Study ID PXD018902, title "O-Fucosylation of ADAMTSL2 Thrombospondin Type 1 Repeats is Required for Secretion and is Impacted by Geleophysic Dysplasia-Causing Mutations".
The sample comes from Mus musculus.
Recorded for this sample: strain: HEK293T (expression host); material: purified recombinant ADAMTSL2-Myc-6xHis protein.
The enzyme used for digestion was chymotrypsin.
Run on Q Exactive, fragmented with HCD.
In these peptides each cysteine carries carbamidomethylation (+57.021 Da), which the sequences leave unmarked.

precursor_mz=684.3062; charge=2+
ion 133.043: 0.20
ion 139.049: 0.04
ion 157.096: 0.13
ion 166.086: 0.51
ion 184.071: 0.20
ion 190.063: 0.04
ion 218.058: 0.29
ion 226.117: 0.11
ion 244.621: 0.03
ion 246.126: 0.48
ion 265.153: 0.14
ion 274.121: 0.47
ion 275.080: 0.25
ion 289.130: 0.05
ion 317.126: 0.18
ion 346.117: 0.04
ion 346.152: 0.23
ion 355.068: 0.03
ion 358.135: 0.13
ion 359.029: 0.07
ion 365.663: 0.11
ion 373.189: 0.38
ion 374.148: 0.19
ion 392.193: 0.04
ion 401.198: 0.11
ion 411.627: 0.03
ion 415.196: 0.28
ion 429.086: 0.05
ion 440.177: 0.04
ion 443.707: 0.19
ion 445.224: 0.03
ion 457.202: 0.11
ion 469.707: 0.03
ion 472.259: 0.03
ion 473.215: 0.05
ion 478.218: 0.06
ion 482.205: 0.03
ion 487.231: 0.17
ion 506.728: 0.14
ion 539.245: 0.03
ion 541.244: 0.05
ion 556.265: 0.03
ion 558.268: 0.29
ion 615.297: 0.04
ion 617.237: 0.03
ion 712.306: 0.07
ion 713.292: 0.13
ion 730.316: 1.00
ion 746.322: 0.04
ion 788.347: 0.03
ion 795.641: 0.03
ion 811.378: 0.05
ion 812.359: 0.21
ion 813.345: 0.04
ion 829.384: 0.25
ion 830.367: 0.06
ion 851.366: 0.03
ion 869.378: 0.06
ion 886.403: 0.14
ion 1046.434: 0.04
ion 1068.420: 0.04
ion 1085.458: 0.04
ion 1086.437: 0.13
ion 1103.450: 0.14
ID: CLVNAGDVGCGVF [very high, 99%]
Calculated monoisotopic mass: 1366.6010 Da
Error: -2.3 ppm
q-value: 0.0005
Taxon: Mus musculus
Termini: one end was not made by the enzyme
Residues whose order the peaks leave open: C1-L2, G6-D7
Peaks accounted for: a1 133.043; int. VG 157.096; y1 166.086; int. GC-CO 190.063; int. GC 218.058; a2 246.126; y2 265.153; b2 274.121; int. GCG 275.080; int. VGC 317.126; int. NAGD 358.135; b3 373.189; int. VGCG 374.148; y4 482.205; b4 487.231; b5-NH3 541.244; b5 558.268; b7-H2O 712.306; b7-NH3 713.292; b7 730.316; b8-H2O 811.378; b8-NH3 812.359; b8 829.384; b9-NH3 869.378; b9 886.403; b10 1046.434; b11-NH3 1086.437; b11 1103.450